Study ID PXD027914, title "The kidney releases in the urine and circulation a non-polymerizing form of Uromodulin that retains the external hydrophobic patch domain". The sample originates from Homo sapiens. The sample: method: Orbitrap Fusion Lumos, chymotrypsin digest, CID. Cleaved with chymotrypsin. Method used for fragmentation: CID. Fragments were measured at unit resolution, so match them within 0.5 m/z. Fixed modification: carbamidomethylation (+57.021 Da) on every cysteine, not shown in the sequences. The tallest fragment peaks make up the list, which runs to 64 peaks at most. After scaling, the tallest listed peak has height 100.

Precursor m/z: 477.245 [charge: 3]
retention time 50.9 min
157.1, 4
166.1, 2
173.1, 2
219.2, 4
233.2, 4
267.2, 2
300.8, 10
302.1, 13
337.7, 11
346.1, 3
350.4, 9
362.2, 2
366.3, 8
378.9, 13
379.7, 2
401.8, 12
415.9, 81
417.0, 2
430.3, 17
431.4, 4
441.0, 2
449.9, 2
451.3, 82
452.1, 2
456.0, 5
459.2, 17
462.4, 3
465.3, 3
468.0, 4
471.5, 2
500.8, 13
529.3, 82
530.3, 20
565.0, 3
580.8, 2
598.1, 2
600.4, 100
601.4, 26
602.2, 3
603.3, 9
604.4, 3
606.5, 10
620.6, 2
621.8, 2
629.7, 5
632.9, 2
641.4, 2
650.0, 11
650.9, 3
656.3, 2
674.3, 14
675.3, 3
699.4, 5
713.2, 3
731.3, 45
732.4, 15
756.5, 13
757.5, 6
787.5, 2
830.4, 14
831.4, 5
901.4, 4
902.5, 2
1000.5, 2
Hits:
1) TAACQAAGVAVKPW | 0.90
Modified residues: only the fixed ones | Cleavages seen: 8 of 13 | Protein: IgGFc-binding protein (FCGBP, Q9Y6R7) | Position in protein: 5098-5111 | Organism: Homo sapiens | Order not fixed by the main ion series: T1-A2, A3-A6, P13-W14
Assigned peaks:
b2 173.1
y5 2+ 300.8
y2 302.1
b7 2+ 337.7
y6 2+ 350.4
b8 2+ 366.3
y7 2+ 378.9
b9 2+ 415.9
y3 430.3
y3 isotope 431.4
b10 2+ 451.3
b11 2+ 500.8
y4 529.3
y4 isotope 530.3
b12 2+ 565.0
y5 600.4
y5 isotope 601.4
b6 603.3
b7 674.3
b7 isotope 675.3
y6 699.4
b8 731.3
b8 isotope 732.4
y7 756.5
y7 isotope 757.5
b9 830.4
b9 isotope 831.4
b10 901.4
b10 isotope 902.5
b11 1000.5